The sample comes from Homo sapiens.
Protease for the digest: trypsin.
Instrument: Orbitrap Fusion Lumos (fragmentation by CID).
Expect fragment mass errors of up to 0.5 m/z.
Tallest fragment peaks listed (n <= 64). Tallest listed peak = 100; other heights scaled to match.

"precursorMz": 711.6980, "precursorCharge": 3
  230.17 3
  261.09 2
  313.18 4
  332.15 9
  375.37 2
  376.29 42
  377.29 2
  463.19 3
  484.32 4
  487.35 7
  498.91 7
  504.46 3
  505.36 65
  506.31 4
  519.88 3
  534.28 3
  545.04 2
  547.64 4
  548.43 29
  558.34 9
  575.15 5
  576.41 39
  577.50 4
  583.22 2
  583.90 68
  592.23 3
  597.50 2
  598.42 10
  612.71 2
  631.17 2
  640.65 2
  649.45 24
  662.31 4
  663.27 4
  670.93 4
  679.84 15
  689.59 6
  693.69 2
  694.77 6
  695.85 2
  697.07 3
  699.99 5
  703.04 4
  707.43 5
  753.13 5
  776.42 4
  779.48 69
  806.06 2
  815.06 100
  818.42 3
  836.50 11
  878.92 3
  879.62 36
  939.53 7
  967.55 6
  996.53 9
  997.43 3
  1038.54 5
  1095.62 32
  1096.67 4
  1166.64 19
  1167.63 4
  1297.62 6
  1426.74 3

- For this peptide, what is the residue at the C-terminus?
  K = lysine.

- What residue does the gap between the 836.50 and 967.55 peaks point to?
  The residue mass of methionine (M) is 131.04, which matches the gap of 131.05.

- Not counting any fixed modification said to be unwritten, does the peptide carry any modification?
  Yes, the peptide is modified: a TMT 6/10/11-plex tag on the N-terminus and a TMT 6/10/11-plex tag on K15.

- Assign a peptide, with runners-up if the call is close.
  (tmt)-AFVDNYGVAMEMAEK(tmt)
Chance of being right: 0.99

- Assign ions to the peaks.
  - 815.06: b13 2+
- 779.48: b12 2+
- 583.90: b9 2+
- 505.36: y2
- 376.29: y1
- 576.41: y3
- 879.62: b14 2+
- 1095.62: b8
- 548.43: b8 2+
- 649.45: b10 2+
- 1166.64: b9
- 836.50: y5
- 558.34: y3-H2O
- 332.15: b4 2+
- 996.53: b7
- 498.91: b7 2+
- 487.35: y2-H2O
- 939.53: b6
- 967.55: y6
- 1297.62: b10
- 707.43: y4
- 1038.54: y7
- 506.31: y2 iso1
- 1096.67: b8 iso1
- 484.32: y6 2+
- 662.31: b4
- 776.42: b5
- 577.50: y3 iso1
- 1167.63: b9 iso1
- 519.88: y7 2+
- 1426.74: b11
- 818.42: y5-H2O
- 997.43: b7 iso1
- 377.29: y1 iso1
- 806.06: b13-H2O 2+

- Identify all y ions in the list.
  y1, y2, y3, y4, y5, y6 and y7.

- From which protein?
  Breakpoint cluster region protein (BCR, P11274), residues 593 to 607.

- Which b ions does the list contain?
  b4, b5, b6, b7, b8, b9, b10, b11, b12, b13 and b14.

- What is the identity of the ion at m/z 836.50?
  m/z 836.50 = y5; the last 5 residues (EMAEK), charge 1+.